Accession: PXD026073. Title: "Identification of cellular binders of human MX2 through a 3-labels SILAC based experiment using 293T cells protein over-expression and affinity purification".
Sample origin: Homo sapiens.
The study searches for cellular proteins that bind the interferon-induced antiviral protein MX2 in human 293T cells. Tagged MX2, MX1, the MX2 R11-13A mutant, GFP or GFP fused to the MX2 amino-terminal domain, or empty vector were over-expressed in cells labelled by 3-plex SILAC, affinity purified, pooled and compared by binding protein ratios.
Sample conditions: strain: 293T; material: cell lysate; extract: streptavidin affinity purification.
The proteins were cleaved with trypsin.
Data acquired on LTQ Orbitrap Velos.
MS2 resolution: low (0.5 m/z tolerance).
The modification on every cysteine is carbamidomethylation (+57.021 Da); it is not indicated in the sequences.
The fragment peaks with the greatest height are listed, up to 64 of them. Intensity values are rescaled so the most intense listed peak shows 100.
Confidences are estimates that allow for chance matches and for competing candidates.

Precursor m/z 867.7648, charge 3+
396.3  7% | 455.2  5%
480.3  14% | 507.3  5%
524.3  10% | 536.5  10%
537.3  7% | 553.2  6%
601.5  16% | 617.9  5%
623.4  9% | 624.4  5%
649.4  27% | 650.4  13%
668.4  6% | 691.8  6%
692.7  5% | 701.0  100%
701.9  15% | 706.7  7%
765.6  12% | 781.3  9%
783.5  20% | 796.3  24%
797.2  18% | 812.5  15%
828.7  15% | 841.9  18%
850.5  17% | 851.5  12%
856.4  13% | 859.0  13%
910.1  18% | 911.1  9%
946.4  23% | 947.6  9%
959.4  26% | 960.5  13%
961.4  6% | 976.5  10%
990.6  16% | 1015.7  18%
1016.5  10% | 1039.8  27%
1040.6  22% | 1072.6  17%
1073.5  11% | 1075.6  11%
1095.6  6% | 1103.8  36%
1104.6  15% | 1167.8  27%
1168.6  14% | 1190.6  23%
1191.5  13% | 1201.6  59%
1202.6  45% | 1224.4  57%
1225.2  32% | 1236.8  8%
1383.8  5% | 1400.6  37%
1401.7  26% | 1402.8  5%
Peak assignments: [(396.3, "y3 +QLK(+8)"), (524.3, "y4 +Q"), (623.4, "y5 +V"), (783.5, "y6 +C"), (946.4, "y7 +Y"), (1075.6, "y8 +E"), (1190.6, "y9 +D"), (1400.6, "y11 +PI"), (701.0, "y11^2"), (765.6, "y12^2 +E"), (649.4, "b6"), (812.5, "b7 +Y"), (959.4, "b8 +M(ox)"), (480.3, "b8^2"), (1072.6, "b9 +I"), (1201.6, "b10 +E"), (601.5, "b10^2"), (706.7, "b12^2 +PI"), (828.7, "b14^2 +DE"), (910.1, "b15^2 +Y"), (1039.8, "b17^2 +CV"), (1103.8, "b18^2 +Q"), (1167.8, "b19^2 +Q"), (1224.4, "b20^2 +L"), (507.3, "y4-NH3"), (691.8, "y11-H2O^2"), (650.4, "b6 13C"), (947.6, "y7 13C"), (960.5, "b8 13C"), (1073.5, "b9 13C"), (1191.5, "y9 13C"), (1202.6, "b10 13C"), (1401.7, "y11 13C")]
Best match: HGLEVIYM(ox)IEPIDEYCVQQLK(+8)
How sure: 99%
Mods: oxidation on M8 and a heavy SILAC label on K21; Bond coverage: 14 of 20